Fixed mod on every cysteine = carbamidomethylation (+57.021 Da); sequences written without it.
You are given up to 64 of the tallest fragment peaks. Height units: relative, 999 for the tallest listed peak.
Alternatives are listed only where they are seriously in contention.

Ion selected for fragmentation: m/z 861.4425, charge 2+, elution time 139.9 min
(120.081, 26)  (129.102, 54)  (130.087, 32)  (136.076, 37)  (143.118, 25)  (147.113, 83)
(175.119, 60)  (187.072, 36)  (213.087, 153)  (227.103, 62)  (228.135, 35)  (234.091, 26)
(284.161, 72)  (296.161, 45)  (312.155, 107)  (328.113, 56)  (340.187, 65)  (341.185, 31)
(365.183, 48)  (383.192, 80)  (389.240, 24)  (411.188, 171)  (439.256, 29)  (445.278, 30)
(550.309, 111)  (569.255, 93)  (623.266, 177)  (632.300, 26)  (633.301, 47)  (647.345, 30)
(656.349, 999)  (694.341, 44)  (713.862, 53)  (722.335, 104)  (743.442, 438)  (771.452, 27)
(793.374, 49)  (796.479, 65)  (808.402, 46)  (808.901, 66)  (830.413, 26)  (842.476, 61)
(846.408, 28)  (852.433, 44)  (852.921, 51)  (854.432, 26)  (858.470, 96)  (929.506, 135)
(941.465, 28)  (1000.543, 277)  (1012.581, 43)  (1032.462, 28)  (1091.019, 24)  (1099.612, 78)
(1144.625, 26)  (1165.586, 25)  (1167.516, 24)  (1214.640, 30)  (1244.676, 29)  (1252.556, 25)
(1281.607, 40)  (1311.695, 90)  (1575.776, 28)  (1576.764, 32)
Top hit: (pyro)-QLADPDVAADPTRLEK
Confidence: very high
Also possible: none close
PTMs: cyclisation to pyroglutamate on the N-terminus | Molecular formula: C74H120N20O27 | Matched intensity: 75% | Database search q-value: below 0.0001 | Observed mass: 1720.870 Da | Order not shown by the fragments: Q1-A3, P11-R13, L14-E15
Ions assigned:
129.102	y1-H2O
130.087	y1-NH3
147.113	y1
187.072	AD internal
213.087	DP internal
296.161	b3
312.155	PDV internal
328.113	DPD internal
383.192	a4
389.240	y3
411.188	b4
550.309	y10 2+
569.255	PDVAAD internal
623.266	b6
647.345	y12-H2O 2+
656.349	y12 2+
694.341	a7
713.862	y13 2+
722.335	b7
743.442	y6
793.374	b8
852.433	prec-H2O 2+
852.921	prec-NH3 2+
858.470	y7
929.506	y8
1000.543	y9
1099.612	y10
1214.640	y11
1311.695	y12
1575.776	b15

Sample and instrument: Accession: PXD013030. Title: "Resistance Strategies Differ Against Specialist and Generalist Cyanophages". Sample details: organism: Synechococcus; treatment: cyanophage infection. Protein digestion was performed with trypsin. MS2 spectra: HCD, acquired on Q Exactive.